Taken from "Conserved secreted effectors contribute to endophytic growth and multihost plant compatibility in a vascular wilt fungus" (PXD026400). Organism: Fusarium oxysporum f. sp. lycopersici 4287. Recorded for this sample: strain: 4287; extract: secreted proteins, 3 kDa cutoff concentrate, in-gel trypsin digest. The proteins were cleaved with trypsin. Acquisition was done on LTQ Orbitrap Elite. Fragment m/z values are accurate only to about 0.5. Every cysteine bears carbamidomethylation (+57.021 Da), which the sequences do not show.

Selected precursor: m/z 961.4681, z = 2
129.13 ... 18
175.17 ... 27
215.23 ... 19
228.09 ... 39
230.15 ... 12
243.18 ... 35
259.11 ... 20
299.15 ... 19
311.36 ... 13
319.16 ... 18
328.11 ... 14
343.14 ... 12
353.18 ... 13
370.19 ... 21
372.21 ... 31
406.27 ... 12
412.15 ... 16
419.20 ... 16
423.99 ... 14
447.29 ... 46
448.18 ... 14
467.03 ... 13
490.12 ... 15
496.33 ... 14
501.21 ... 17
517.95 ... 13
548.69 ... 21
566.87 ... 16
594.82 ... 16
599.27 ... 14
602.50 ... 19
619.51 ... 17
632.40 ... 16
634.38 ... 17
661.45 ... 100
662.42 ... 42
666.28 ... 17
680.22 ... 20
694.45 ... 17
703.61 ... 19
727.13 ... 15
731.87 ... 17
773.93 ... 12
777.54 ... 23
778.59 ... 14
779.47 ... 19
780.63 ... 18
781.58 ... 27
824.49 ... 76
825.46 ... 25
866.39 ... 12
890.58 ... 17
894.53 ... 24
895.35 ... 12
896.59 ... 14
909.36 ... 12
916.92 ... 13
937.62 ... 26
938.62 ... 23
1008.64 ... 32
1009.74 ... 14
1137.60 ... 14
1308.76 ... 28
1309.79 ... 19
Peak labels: 175.17 [y1 +R], 661.45 [y6], 824.49 [y7 +Y], 937.62 [y8 +I], 1008.64 [y9 +A], 1308.76 [y12 +GDQ], 243.18 [b2 +IE], 372.21 [b3 +E], 501.21 [b4 +E], 215.23 [a2], 662.42 [y6 M+1], 825.46 [y7 M+1], 1009.74 [y9 M+1], 1309.79 [y12 M+1]
Match: IEEELGDQAIYPGANFR, probability 99%
Chemical formula: C85H128N22O29 | Theoretical neutral mass: 1920.9218 Da | Precursor error: -0.1 ppm | Organism: Fusarium oxysporum | Observed mass: 1920.922 Da | Stretches of unproven order: I1-E2, G6-Q8, P12-F16